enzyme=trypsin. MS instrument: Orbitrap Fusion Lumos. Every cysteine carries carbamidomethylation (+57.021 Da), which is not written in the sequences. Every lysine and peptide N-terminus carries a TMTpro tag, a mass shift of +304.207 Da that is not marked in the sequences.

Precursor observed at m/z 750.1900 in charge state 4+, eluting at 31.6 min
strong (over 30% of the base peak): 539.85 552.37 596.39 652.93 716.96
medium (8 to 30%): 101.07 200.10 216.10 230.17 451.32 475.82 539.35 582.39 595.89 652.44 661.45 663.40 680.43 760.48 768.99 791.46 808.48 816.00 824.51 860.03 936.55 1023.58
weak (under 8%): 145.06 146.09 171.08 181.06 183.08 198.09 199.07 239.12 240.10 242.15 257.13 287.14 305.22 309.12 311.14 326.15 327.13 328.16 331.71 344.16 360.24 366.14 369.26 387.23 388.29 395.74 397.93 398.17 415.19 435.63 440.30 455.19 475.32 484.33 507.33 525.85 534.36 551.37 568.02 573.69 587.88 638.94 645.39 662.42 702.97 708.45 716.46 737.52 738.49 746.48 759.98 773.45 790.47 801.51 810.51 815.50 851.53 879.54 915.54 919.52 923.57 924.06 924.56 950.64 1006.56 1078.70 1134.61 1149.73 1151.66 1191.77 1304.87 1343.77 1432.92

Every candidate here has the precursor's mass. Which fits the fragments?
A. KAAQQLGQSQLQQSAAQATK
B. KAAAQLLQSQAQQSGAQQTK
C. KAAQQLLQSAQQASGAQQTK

The answer is B. b and y ions that find a matching peak: 5 for A, 23 for B and 10 for C.

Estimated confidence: 99%
Peak assignments: 101.07: imm Q; 145.06: SG internal; 198.09: QS-H2O internal; 200.10: AQ internal; 216.10: QS internal; 242.15: QL internal; 257.13: QQ internal; 287.14: SQA internal; 305.22: intact tag; 326.15: QSQ-H2O internal; 328.16: QAQ internal; 331.71: y3-H2O 2+; 344.16: QSQ internal; 369.26: b1 2+; 395.74: y4-H2O 2+; 415.19: QSQA internal; 440.30: b3 2+; 451.32: y1; 475.82: b4 2+; 534.36: y2-H2O; 539.85: b5 2+; 552.37: y2; 587.88: b6-NH3 2+; 596.39: b6 2+; 652.93: b7 2+; 662.42: y3-H2O; 663.40: y3-NH3; 680.43: y3; 708.45: b8-NH3 2+; 716.96: b8 2+; 737.52: b1; 760.48: b9 2+; 790.47: y4-H2O; 791.46: y4-NH3; 808.48: y4; 815.50: b10-H2O 2+; 816.00: b10-NH3 2+; 824.51: b10 2+; 860.03: b11 2+; 915.54: b12-NH3 2+; 919.52: y6-NH3; 924.06: b12 2+; 924.56: b12 2+ isotope; 936.55: y6; 950.64: b4; 1006.56: y7-NH3; 1023.58: y7; 1078.70: b5; 1134.61: y8-NH3; 1191.77: b6; 1304.87: b7; 1432.92: b8